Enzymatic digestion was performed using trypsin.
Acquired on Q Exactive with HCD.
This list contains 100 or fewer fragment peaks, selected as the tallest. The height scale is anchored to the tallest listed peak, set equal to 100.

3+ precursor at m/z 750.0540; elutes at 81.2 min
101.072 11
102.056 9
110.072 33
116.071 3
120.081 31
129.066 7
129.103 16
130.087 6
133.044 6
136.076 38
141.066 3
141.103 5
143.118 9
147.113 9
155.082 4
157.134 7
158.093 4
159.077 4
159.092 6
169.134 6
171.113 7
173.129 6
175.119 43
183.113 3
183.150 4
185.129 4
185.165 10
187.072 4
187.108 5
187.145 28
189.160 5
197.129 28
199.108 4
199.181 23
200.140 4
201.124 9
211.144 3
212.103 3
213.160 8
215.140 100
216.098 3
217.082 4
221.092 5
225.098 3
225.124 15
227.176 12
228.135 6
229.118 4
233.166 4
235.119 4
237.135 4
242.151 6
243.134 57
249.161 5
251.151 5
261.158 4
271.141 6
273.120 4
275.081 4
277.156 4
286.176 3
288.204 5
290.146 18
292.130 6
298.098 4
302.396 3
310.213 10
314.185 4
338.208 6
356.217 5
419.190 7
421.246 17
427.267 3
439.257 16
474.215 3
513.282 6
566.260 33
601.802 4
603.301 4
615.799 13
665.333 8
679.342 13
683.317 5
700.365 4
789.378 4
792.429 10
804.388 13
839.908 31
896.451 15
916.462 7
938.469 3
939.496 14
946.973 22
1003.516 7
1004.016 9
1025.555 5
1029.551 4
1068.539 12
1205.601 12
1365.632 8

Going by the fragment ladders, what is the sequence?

The precursor appears at m/z 750.0540 with charge 3+; its neutral mass is 2247.140 Da.

The y series goes from the C-terminus, and its starting value is water plus a proton (19.018):
y1 175.119: +156.101 = R
y2 290.146: +115.027 = D
y3 419.190: +129.044 = E
y4 566.260: +147.070 = F
y5 679.342: +113.082 = L/I
y6 792.429: +113.087 = L/I
y7 939.496: +147.067 = F
y8 1068.539: +129.043 = E
y9 1205.601: +137.062 = H
y10 1365.632: +160.031 = C(+57.02)
From the last y ion up to MH+: 882.52 = a gap that this step does not resolve

For the b series, read from the N-terminus and start from a proton (1.007):
b2 243.134: +242.127 = a gap that may be E + L/I, or K + N (this step gives no order)
b3 356.217: +113.083 = L/I

Joining the ladders at b 356.217 and y 1365.632: 527.31 = a gap that this step does not resolve

Reading, N- to C-terminus: (242.127 Da)L(527.31 Da)C[Carbamidomethyl]HEFLLFEDR (unresolved stretches are given as masses). Leu and Ile weigh the same, so both are written L.

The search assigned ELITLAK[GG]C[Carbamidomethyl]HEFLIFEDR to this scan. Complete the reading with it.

- EL: calculated 242.127, observed 242.127
- TLAK[GG]: calculated 527.307, observed 527.31
The peptide's calculated mass is 2247.136 Da.

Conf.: 99%
Peak annotations:
y1	175.119
y2	290.146
y3	419.190
y4	566.260
y5	679.342
y6	792.429
y7	939.496
y8	1068.539
y9	1205.601
y9++	603.301
y10	1365.632
y10++	683.317
y11++	804.388
y12++	839.908
y13++	896.451
y14++	946.973
y15++	1003.516
b2	243.134
b3	356.217
y1-NH3	158.093
y2-NH3	273.120
b2-H2O	225.124
b3-H2O	338.208
b4-H2O	439.257
b8-H2O	1025.555
b8-H2O++	513.282
a1	102.056
a2	215.140
LA-CO internal	157.134
LA internal	185.129
LI-CO internal	199.181
LI internal	227.176
FL-CO internal	233.166
FL internal	261.158
TLA internal	286.176
C[Carbamidomethyl]H internal	298.098
AK[GG] internal	314.185
LAK[GG] internal	427.267
AK[GG]C[Carbamidomethyl] internal	474.215
imm(H)	110.072
imm(F)	120.081
imm(C(cam))	133.044
y15++ M+1	1004.016